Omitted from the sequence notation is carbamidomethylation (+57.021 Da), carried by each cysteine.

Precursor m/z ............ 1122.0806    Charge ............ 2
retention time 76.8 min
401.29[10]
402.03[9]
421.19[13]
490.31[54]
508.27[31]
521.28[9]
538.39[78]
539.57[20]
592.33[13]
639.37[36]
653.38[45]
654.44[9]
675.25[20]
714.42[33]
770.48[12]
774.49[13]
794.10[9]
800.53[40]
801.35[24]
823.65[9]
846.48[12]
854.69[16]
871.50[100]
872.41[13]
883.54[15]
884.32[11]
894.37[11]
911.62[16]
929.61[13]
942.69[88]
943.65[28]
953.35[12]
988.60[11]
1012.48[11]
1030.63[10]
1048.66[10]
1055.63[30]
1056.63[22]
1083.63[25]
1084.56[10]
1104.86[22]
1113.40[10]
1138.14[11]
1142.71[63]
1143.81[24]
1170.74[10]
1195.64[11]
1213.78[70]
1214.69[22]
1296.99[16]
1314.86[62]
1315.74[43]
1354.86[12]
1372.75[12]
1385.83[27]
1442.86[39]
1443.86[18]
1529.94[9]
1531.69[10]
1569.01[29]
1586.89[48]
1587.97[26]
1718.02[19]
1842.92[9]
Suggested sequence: [-17.0265]-QIITSMGSGATASLAAFDHLIR (near certain)
PTMs: cyclisation to pyroglutamate on the N-terminus
Theoretical neutral mass: 2242.1416 Da
Mass error: +2.2 ppm
Bond coverage: 15 of 21
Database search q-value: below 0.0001
Measured neutral mass: 2242.147 Da
What each peak is:
401.29	y3
508.27	b5-H2O
538.39	y4
539.57	y4 iso1
639.37	b6-H2O
653.38	y5
654.44	y5 iso1
714.42	b7
794.10	y16++
800.53	y6
871.50	y7
872.41	y7 iso1
911.62	b10-H2O
929.61	b10
942.69	y8
943.65	y8 iso1
1012.48	b11-H2O
1030.63	b11
1055.63	y9
1056.63	y9 iso1
1083.63	b12-H2O
1113.40	prec-H2O++
1142.71	y10
1143.81	y10 iso1
1213.78	y11
1214.69	y11 iso1
1314.86	y12
1315.74	y12 iso1
1372.75	b15
1385.83	y13
1442.86	y14
1529.94	y15
1586.89	y16
1587.97	y16 iso1
1718.02	y17
1842.92	b19

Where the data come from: Species of origin: Cutibacterium granulosum DSM 20700. Proteins were digested with trypsin. The instrument in this experiment was Orbitrap Fusion Lumos; ions were fragmented by CID. MS2 resolution: low (0.5 m/z tolerance).